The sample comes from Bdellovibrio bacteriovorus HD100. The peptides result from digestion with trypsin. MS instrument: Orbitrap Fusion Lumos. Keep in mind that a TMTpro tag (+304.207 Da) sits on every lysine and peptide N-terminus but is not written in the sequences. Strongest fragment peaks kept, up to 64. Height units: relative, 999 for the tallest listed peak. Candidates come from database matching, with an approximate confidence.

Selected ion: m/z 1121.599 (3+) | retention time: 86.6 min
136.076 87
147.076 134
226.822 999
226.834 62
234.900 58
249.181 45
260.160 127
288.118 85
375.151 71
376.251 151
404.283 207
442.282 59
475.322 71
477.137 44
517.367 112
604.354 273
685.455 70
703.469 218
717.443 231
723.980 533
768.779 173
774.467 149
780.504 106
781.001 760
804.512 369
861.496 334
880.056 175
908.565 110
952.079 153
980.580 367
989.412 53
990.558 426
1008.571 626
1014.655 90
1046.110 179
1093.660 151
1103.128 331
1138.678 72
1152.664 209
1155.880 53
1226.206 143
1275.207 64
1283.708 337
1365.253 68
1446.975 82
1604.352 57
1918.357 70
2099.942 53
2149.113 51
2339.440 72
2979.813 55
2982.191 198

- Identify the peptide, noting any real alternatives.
  - VLSVTPIKNPTGSGMNVFDYSSEAIQ [very strong, 99%]

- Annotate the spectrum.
  136.08 imm. Y
147.08 y1
260.16 y2
288.12 internal SEA
375.15 internal SSEA
404.28 b1
517.37 b2
685.46 b4-H2O
703.47 b4
723.98 b8^2+
781.00 b9^2+
804.51 b5
880.06 b11^2+
908.57 b12^2+
952.08 b13^2+
980.58 b14^2+
1014.66 b7
1046.11 b15^2+
1103.13 b16^2+
1152.66 b17^2+
1226.21 b18^2+
1275.21 b19-NH3^2+
1283.71 b19^2+
1365.25 b20^2+

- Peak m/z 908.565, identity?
  At m/z 908.565 the ion is b12^2+, which denotes the first 12 residues (VLSVTPIKNPTG), charge 2+.

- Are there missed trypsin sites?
  1 missed: after K8.

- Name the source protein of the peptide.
  Uncharacterized protein (Bd0217, Q6MR80), residues 165 to 190.